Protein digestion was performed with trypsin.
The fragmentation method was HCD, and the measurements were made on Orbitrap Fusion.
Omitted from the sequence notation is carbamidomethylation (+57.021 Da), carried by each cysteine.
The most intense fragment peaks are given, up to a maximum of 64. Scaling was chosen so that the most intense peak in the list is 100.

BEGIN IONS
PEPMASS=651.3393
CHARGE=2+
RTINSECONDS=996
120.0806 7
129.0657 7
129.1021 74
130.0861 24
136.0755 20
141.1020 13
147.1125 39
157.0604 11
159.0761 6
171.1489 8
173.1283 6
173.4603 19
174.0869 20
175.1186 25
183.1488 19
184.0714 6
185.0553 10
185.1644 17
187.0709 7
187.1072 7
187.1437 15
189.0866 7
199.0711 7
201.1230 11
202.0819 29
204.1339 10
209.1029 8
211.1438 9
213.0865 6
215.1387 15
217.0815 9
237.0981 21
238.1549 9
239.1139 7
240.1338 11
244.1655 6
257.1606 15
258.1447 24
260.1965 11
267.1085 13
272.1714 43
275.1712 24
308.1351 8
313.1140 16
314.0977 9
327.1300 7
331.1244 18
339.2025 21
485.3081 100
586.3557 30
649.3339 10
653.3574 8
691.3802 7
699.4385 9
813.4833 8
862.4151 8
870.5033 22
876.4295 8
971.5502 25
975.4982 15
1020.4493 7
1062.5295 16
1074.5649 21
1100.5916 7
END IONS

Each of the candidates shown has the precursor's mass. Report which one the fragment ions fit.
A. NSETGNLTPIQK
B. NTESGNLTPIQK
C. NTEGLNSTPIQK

A
Matched b and y ion counts: 11 for A, 7 for B and 4 for C.

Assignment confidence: confident
Fragment matches:
  129.10 y1-H2O
  130.09 y1-NH3
  147.11 y1
  159.08 internal TG
  174.09 a2
  183.15 internal PI-CO
  184.07 b2-H2O
  185.06 b2-NH3
  187.14 internal LT-CO
  189.09 internal SE-CO
  199.07 internal SE-H2O
  202.08 b2
  211.14 internal PI
  215.14 internal LT
  217.08 internal SE
  257.16 y2-H2O
  258.14 y2-NH3
  275.17 y2
  313.11 b3-H2O
  314.10 b3-NH3
  331.12 b3
  339.20 internal PIQ
  485.31 y4
  586.36 y5
  699.44 y6
  813.48 y7
  870.50 y8
  971.55 y9
  1100.59 y10